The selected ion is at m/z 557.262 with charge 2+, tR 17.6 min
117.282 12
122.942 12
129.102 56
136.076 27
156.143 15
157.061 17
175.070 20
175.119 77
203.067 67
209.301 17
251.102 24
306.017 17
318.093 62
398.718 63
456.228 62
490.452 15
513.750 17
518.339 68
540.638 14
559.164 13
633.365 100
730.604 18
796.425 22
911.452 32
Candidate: SDDYDSKKR (prob. 99%)
Molecular formula: C45H72N14O19; Theoretical neutral mass: 1112.5098 Da; From protein: Cell cycle and apoptosis regulator protein 2 (CCAR2, Q8N163); Protein positions: 195-203; Observed mass: 1112.509 Da; Order not fixed by the main ion series: S6-K8
Peak labels: 136.076 -> imm Y, 175.070 -> a2, 175.119 -> y1, 203.067 -> b2, 318.093 -> b3, 398.718 -> y6(2+), 456.228 -> y7(2+), 513.750 -> y8(2+), 518.339 -> y4, 633.365 -> y5, 796.425 -> y6, 911.452 -> y7

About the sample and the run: The biological source of the sample is Homo sapiens. Recorded for this sample: run type: fraction series; material: kidney cortex biopsy, pooled; fraction: gel slice 06. The proteins were cleaved with trypsin. Tandem mass spectra were obtained on Q Exactive HF.